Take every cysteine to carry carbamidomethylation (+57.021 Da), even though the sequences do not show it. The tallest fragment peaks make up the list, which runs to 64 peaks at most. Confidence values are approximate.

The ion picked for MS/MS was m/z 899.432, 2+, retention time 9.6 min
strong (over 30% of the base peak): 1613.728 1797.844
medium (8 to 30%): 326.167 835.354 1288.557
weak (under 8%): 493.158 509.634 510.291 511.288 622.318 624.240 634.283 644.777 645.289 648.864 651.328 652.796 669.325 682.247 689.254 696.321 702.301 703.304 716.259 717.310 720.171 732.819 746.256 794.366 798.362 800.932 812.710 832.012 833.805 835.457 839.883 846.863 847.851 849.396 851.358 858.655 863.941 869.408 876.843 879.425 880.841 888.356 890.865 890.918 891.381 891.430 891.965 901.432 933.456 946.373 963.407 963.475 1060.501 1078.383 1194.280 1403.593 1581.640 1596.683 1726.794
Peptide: ALPIDPDIQNSSEENR
Confidence: probable
Also possible: none
Molecular formula: C74H120N22O30
Intensity explained: 70%
Bonds covered: 7 of 15
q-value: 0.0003
From protein: Spindle and centriole-associated protein 1 (Spice1, Q8C804)
Protein's organism: Mus musculus
Measured neutral mass: 1796.849 Da
Residues the ladder does not order: P3-I4, P6-I8, N10-S11, S12-R16
Fragment matches: 326.167 internal PID, 510.291 b5, 634.283 y5, 644.777 y11++, 651.328 internal PIDPDI, 702.301 y12++, 703.304 y6-H2O, 798.362 y14-H2O++, 835.354 y7, 835.457 b8, 890.918 precursor-NH3++, 946.373 y8-NH3, 963.407 y8, 1288.557 y11, 1403.593 y12, 1596.683 y14-NH3, 1613.728 y14, 1726.794 y15, 1797.844 precursor

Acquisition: The sample analysed here came from Mus musculus. Protein digestion was performed with trypsin. Measured on timsTOF Pro.